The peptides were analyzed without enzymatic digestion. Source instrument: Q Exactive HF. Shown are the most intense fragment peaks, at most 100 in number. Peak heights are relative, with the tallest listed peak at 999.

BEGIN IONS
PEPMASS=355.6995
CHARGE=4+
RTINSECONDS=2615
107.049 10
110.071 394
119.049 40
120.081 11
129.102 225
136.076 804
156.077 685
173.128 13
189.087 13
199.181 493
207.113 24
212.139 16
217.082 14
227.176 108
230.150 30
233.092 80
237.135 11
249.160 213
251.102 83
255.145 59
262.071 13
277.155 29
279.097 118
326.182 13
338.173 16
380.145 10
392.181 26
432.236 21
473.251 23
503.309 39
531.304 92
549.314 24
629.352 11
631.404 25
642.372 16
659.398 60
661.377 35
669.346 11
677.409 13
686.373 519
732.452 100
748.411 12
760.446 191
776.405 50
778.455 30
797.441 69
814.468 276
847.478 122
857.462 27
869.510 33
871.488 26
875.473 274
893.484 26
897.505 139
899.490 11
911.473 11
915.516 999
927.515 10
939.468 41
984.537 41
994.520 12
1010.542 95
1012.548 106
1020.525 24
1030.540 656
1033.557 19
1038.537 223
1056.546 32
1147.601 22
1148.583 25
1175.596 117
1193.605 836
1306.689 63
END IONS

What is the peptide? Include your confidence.
LIYDTKGRFAVH
Confidence: very high, 99%

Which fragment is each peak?
y1 156.077 | y2 255.145 | y3 326.182 | y4 473.251 | y5 629.352 | y6 686.373 | y7 814.468 | y8 915.516 | y9 1030.540 | y10 1193.605 | y11 1306.689 | b2 227.176 | y2-H2O 237.135 | y6-NH3 669.346 | y7-NH3 797.441 | y8-H2O 897.505 | y10-H2O 1175.596 | a2 199.181 | int(DT-CO) 189.087 | int(TK-H2O) 212.139 | int(DT) 217.082 | int(TK) 230.150 | int(IY-CO) 249.160 | int(YD-CO) 251.102 | int(IY) 277.155 | int(YD) 279.097 | int(YDT) 380.145 | int(IYD) 392.181 | int(GRFA) 432.236 | immonium H 110.071 | immonium F 120.081 | immonium Y 136.076

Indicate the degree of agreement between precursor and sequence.
The m/z calculates to 355.6990, so the error is +1.3 ppm.